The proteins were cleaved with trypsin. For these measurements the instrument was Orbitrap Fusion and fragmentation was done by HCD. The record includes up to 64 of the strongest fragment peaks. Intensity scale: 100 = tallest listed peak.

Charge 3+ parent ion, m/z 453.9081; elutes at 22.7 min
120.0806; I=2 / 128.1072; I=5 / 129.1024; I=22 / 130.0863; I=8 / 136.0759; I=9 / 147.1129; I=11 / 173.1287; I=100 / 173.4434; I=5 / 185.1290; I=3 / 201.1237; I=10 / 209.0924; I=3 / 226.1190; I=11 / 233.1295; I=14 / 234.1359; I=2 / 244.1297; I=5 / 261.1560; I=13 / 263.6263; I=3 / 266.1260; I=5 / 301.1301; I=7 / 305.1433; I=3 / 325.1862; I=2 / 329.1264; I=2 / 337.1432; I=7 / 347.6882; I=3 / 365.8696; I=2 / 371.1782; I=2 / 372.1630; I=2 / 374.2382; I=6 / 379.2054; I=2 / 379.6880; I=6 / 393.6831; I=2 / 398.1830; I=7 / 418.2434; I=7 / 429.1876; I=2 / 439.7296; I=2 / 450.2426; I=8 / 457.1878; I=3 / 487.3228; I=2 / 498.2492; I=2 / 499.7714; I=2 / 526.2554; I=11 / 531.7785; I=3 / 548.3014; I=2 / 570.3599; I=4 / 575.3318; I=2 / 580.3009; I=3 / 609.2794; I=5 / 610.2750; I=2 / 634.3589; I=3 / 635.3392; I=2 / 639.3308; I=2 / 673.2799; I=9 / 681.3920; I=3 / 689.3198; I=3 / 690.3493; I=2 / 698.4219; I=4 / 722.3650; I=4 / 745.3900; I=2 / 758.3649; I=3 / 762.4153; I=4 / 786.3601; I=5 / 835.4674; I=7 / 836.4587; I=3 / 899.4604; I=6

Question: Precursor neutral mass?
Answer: Applying (m/z − 1.00728) × 3 yields 1358.702 Da.

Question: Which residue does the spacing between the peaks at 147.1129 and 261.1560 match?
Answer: Here the gap is 114.0431, a match for asparagine (N) with its residue mass of 114.0429.

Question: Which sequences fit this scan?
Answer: SLPYHQM[+15.9949]ILNK [very strong]

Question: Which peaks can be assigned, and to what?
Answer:
129.1024	y1-H2O
130.0863	y1-NH3
136.0759	immonium Y
147.1129	y1
173.1287	a2
201.1237	b2
244.1297	y2-NH3
261.1560	y2
266.1260	int HQ
301.1301	int YH
374.2382	y3
398.1830	int PYH
418.2434	y7-CH4SO^2+
429.1876	int YHQ
450.2426	y7^2+
487.3228	y4
499.7714	y8-CH4SO^2+
531.7785	y8^2+
548.3014	y9-CH4SO^2+
570.3599	y5-CH4SO
580.3009	y9^2+
634.3589	y5
673.2799	int PYHQM[+15.9949]
698.4219	y6-CH4SO
745.3900	y6-NH3
762.4153	y6
786.3601	int PYHQM[+15.9949]I